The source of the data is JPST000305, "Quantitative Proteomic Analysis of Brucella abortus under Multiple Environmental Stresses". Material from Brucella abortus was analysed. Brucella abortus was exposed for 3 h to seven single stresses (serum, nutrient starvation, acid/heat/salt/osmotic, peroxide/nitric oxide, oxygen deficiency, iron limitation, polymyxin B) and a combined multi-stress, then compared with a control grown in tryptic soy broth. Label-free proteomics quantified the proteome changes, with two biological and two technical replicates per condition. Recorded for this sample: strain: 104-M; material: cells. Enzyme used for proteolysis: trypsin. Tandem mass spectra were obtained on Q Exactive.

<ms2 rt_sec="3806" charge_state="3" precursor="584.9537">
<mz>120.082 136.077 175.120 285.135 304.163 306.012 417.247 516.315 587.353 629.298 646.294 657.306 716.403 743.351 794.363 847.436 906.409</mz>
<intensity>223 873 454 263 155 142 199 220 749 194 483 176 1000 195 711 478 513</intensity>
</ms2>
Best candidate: FHFVDPYMEAVIER
Confidence: 99%
Modifications: none
Chemical formula: C82H117N19O22S
Calculated mass: 1751.8341 Da
Precursor error: +2.9 ppm
Matched intensity: 83%
Backbone bonds with an ion: 10 of 13
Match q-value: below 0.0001
Protein: Ubiquinone biosynthesis protein UbiV (ubiV, Q577A5)
Residues: 50-63
Protein's organism: Brucella abortus
Order taken from the database: F1-H2, F3-D5
Ions assigned: 716.40 y_6; 136.08 imm. Y; 587.35 y_5; 906.41 b_7; 646.29 b_5; 847.44 y_7; 175.12 y_1; 285.14 b_2; 120.08 imm. F; 516.32 y_4; 417.25 y_3; 743.35 b_6; 304.16 y_2